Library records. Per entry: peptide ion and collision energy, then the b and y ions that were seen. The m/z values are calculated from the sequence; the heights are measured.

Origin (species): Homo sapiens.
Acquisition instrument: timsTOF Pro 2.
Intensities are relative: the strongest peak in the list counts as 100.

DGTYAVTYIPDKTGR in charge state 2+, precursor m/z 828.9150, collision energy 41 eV
274.103 (Intensität 53.4) <b3>
333.188 (Intensität 24.2) <y3>
437.167 (Intensität 18.5) <b4>
461.283 (Intensität 32.0) <y4>
508.204 (Intensität 41.6) <b5>
576.310 (Intensität 24.2) <y5>
607.272 (Intensität 19.7) <b6>
673.363 (Intensität 100.0) <y6>
708.320 (Intensität 35.4) <b7>
786.447 (Intensität 41.6) <y7>
871.383 (Intensität 35.4) <b8>
949.510 (Intensität 28.1) <y8>
984.467 (Intensität 27.5) <b9>
1050.558 (Intensität 83.7) <y9>
1149.626 (Intensität 52.2) <y10>
1220.663 (Intensität 44.9) <y11>
1383.727 (Intensität 5.6) <y12>

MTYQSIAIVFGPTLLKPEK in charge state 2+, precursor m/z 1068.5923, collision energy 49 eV
373.208 (Intensität 78.2) <y3>
501.303 (Intensität 50.6) <y4>
524.217 (Intensität 11.5) <b4>
611.249 (Intensität 74.7) <b5>
614.387 (Intensität 43.7) <y5>
724.333 (Intensität 12.6) <b6>
727.471 (Intensität 67.8) <y6>
795.371 (Intensität 29.9) <b7>
908.455 (Intensität 39.1) <b8>
982.593 (Intensität 59.8) <y9>
1007.523 (Intensität 33.3) <b9>
1129.662 (Intensität 47.1) <y10>
1154.591 (Intensität 11.5) <b10>
1211.613 (Intensität 100.0) <b11>
1228.730 (Intensität 43.7) <y11>
1341.814 (Intensität 11.5) <y12>
1412.851 (Intensität 11.5) <y13>
1525.935 (Intensität 39.1) <y14>
1612.967 (Intensität 26.4) <y15>

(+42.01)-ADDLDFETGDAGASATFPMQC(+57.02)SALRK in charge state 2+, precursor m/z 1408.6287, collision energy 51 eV
457.193 (Intensität 43.8) <b4>
487.335 (Intensität 45.6) <y4>
1320.523 (Intensität 42.1) <b13>
1409.703 (Intensität 100.0) <y12>
1496.735 (Intensität 63.1) <y13>

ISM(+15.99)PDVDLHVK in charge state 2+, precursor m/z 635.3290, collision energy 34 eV
201.123 (Intensität 34.3) <b2>
348.159 (Intensität 15.4) <b3>
383.240 (Intensität 19.4) <y3>
496.324 (Intensität 32.0) <y4>
611.351 (Intensität 30.3) <y5>
710.420 (Intensität 29.2) <y6>
825.446 (Intensität 18.3) <y7>
922.499 (Intensität 100.0) <y8>
1069.535 (Intensität 13.1) <y9>
1156.567 (Intensität 12.6) <y10>

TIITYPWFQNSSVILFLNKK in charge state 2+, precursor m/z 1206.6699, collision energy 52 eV
389.251 (Intensität 93.3) <y3>
429.271 (Intensität 66.7) <b4>
502.335 (Intensität 63.3) <y4>
592.334 (Intensität 100.0) <b5>
649.403 (Intensität 40.0) <y5>
762.487 (Intensität 16.7) <y6>
1148.704 (Intensität 16.7) <y10>
1262.747 (Intensität 23.3) <y11>
1351.668 (Intensität 18.3) <b11>
1390.805 (Intensität 43.3) <y12>
1537.874 (Intensität 38.3) <y13>
1650.853 (Intensität 45.0) <b14>

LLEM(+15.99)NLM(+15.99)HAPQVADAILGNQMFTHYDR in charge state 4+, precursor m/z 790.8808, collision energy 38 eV
356.218 (Intensität 29.5) <b3>
453.209 (Intensität 28.4) <y3>
485.216 (Intensität 25.0) <y7²⁺>
590.268 (Intensität 15.9) <y4>
606.267 (Intensität 100.0) <y9²⁺>
617.296 (Intensität 14.8) <b5>
634.777 (Intensität 51.1) <y10²⁺>
655.815 (Intensität 45.5) <b11²⁺>
691.316 (Intensität 22.7) <y5>
691.320 (Intensität 11.4) <y11²⁺>
833.900 (Intensität 13.6) <b15²⁺>
838.384 (Intensität 47.7) <y6>
877.416 (Intensität 80.7) <b7>
1038.502 (Intensität 36.4) <y18²⁺>
1097.483 (Intensität 85.2) <y8>
1211.526 (Intensität 11.4) <y9>
1268.548 (Intensität 29.5) <y10>
1381.632 (Intensität 29.5) <y11>

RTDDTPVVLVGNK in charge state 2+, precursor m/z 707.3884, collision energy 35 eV
318.177 (Intensität 65.6) <y3>
373.183 (Intensität 57.8) <b3>
417.246 (Intensität 37.5) <y4>
488.210 (Intensität 71.9) <b4>
530.330 (Intensität 48.4) <y5>
589.258 (Intensität 57.8) <b5>
629.398 (Intensität 54.7) <y6>
728.466 (Intensität 64.1) <y7>
785.379 (Intensität 100.0) <b7>
884.447 (Intensität 75.0) <b8>
997.531 (Intensität 17.2) <b9>
1096.600 (Intensität 39.1) <b10>
1153.621 (Intensität 31.2) <b11>

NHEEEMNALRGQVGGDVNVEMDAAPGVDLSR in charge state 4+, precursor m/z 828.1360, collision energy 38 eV
372.206 (Intensität 70.4) <y7²⁺>
375.235 (Intensität 30.3) <y3>
381.152 (Intensität 37.3) <b3>
442.664 (Intensität 33.1) <b7²⁺>
490.262 (Intensität 17.6) <y4>
510.194 (Intensität 33.8) <b4>
589.330 (Intensität 28.2) <y5>
612.775 (Intensität 44.4) <b10²⁺>
639.237 (Intensität 14.8) <b5>
646.352 (Intensität 46.5) <y6>
705.315 (Intensität 28.2) <b12²⁺>
743.405 (Intensität 75.3) <y7>
754.849 (Intensität 66.9) <b13²⁺>
770.277 (Intensität 59.9) <b6>
783.360 (Intensität 35.2) <b14²⁺>
814.442 (Intensität 100.0) <y8>
869.384 (Intensität 23.2) <b16²⁺>
884.320 (Intensität 16.2) <b7>
885.479 (Intensität 32.4) <y9>
918.918 (Intensität 23.2) <b17²⁺>
955.357 (Intensität 7.0) <b8>
975.940 (Intensität 33.8) <b18²⁺>
1000.506 (Intensität 26.0) <y10>
1025.474 (Intensität 43.7) <b19²⁺>
1068.442 (Intensität 22.5) <b9>
1089.995 (Intensität 77.4) <b20²⁺>
1131.546 (Intensität 26.8) <y11>
1213.029 (Intensität 16.9) <b22²⁺>
1224.543 (Intensität 33.1) <b10>
1248.547 (Intensität 7.0) <b23²⁺>
1260.589 (Intensität 7.0) <y12>
1284.066 (Intensität 14.8) <b24²⁺>
1508.691 (Intensität 27.5) <b13>

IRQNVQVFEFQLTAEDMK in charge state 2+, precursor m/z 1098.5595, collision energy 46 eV
512.294 (Intensität 84.6) <b4>
522.223 (Intensität 100.0) <y4>
593.260 (Intensität 19.2) <y5>
611.362 (Intensität 21.2) <b5>
694.308 (Intensität 55.8) <y6>
739.421 (Intensität 19.2) <b6>
838.489 (Intensität 19.2) <b7>
1114.600 (Intensität 42.3) <b9>
1261.669 (Intensität 73.1) <b10>
1502.811 (Intensität 71.1) <b12>

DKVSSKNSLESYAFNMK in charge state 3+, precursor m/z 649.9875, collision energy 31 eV
278.153 (Intensität 30.8) <y2>
343.198 (Intensität 53.9) <b3>
392.196 (Intensität 52.6) <y3>
430.230 (Intensität 43.6) <b4>
544.783 (Intensität 71.8) <b10²⁺>
551.766 (Intensität 44.9) <y9²⁺>
610.302 (Intensität 38.5) <y5>
773.365 (Intensität 70.5) <y6>
803.383 (Intensität 100.0) <y14²⁺>
860.397 (Intensität 44.9) <y7>
989.440 (Intensität 26.9) <y8>
1303.599 (Intensität 73.1) <y11>

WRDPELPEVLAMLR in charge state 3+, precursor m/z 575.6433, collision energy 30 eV
419.243 (Intensität 80.5) <y3>
458.215 (Intensität 13.4) <b3>
490.281 (Intensität 28.1) <y4>
561.783 (Intensität 89.0) <b9²⁺>
603.365 (Intensität 98.8) <y5>
684.310 (Intensität 100.0) <b5>
702.433 (Intensität 58.5) <y6>
797.394 (Intensität 48.8) <b6>
831.476 (Intensität 58.5) <y7>
928.528 (Intensität 54.9) <y8>
1023.489 (Intensität 51.2) <b8>
1041.613 (Intensität 12.2) <y9>
1122.558 (Intensität 51.2) <b9>
1437.719 (Intensität 32.9) <b12>

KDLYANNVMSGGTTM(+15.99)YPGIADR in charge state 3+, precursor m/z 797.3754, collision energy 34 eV
290.146 (Intensität 10.4) <y2>
314.674 (Intensität 40.6) <y6²⁺>
357.213 (Intensität 22.3) <b3>
361.183 (Intensität 85.6) <y3>
396.206 (Intensität 17.3) <y7²⁺>
410.203 (Intensität 22.8) <b7²⁺>
459.738 (Intensität 35.2) <b8²⁺>
469.724 (Intensität 27.7) <y8²⁺>
474.267 (Intensität 37.1) <y4>
520.247 (Intensität 27.7) <y9²⁺>
520.277 (Intensität 27.7) <b4>
531.289 (Intensität 39.1) <y5>
568.774 (Intensität 33.7) <b10²⁺>
570.771 (Intensität 14.9) <y10²⁺>
591.314 (Intensität 31.7) <b5>
597.285 (Intensität 20.3) <b11²⁺>
599.282 (Intensität 12.9) <y11²⁺>
625.795 (Intensität 51.5) <b12²⁺>
627.793 (Intensität 42.1) <y12²⁺>
628.341 (Intensität 100.0) <y6>
671.309 (Intensität 25.2) <y13²⁺>
676.319 (Intensität 10.9) <b13²⁺>
705.357 (Intensität 14.4) <b6>
736.829 (Intensität 20.3) <y14²⁺>
786.363 (Intensität 29.2) <y15²⁺>
791.405 (Intensität 36.6) <y7>
800.361 (Intensität 10.4) <b15²⁺>
819.400 (Intensität 32.2) <b7>
881.892 (Intensität 26.7) <b16²⁺>
900.406 (Intensität 22.8) <y17²⁺>
918.468 (Intensität 14.9) <b8>
935.925 (Intensität 20.8) <y18²⁺>
938.440 (Intensität 43.1) <y8>
958.930 (Intensität 35.2) <b18²⁺>
1015.471 (Intensität 18.3) <b19²⁺>
1039.488 (Intensität 25.2) <y9>
1049.508 (Intensität 14.9) <b9>
1108.504 (Intensität 13.4) <b21²⁺>
1136.541 (Intensität 32.2) <b10>
1140.535 (Intensität 35.6) <y10>
1193.562 (Intensität 9.9) <b11>
1197.557 (Intensität 25.7) <y11>
1250.583 (Intensität 20.8) <b12>
1254.578 (Intensität 12.9) <y12>
1341.610 (Intensität 23.8) <y13>
1351.631 (Intensität 11.4) <b13>
1452.679 (Intensität 5.4) <b14>
1472.651 (Intensität 13.4) <y14>

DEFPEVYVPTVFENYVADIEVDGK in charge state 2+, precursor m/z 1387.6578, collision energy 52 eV
547.272 (Intensität 50.0) <y5>
618.241 (Intensität 100.0) <b5>
717.309 (Intensität 56.0) <b6>
846.420 (Intensität 24.0) <y8>
880.372 (Intensität 20.0) <b7>
979.441 (Intensität 52.0) <b8>
1076.494 (Intensität 42.0) <b9>